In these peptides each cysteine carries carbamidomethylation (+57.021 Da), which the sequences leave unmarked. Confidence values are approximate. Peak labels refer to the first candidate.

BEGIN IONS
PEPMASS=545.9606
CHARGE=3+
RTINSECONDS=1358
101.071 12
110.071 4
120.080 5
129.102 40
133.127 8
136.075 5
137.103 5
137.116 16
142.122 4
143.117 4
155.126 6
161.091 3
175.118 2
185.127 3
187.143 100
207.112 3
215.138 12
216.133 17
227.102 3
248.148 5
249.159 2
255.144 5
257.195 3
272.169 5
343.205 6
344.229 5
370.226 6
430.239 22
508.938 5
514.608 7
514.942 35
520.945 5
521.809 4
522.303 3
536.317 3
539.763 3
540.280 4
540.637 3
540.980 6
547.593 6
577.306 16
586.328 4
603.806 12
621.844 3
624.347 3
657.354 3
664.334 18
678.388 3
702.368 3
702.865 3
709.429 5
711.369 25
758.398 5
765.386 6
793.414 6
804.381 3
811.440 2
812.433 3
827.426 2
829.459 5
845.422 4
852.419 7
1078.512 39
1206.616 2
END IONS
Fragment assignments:
immonium F: 120.080
y1: 175.118
a2: 187.143
y4-NH3²⁺: 207.112
b2: 215.138
SK internal: 216.133
PE internal: 227.102
y2-NH3: 255.144
KK internal: 257.195
y2: 272.169
y3: 343.205
SKK internal: 344.229
y4: 430.239
y10²⁺: 539.763
p-NH3³⁺: 540.280
y5: 577.306
y11²⁺: 603.806
y6: 664.334
y13-H2O²⁺: 702.368
y13-H2O²⁺ 13C: 702.865
y13²⁺: 711.369
y7: 765.386
y8: 852.419
y10: 1078.512
Proposed peptide: TISKKPESTSFSAPR (99%)
Modified residues: none
Precursor error: -1.7 ppm
Share of listed intensity explained: 56%
Precursor neutral mass: 1634.860 Da

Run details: Species sampled: Homo sapiens. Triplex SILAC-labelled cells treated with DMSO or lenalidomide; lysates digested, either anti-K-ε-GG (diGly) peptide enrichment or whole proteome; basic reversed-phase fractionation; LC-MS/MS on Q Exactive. Experimental condition: extract: whole proteome; method: triplex SILAC (light/medium/heavy), basic reversed-phase fractionation, Q Exactive; silac mix: light lenalidomide 1 uM, medium lenalidomide 10 uM, heavy DMSO; fraction: 20. Peptides were generated by digestion with trypsin. Fragmented using HCD.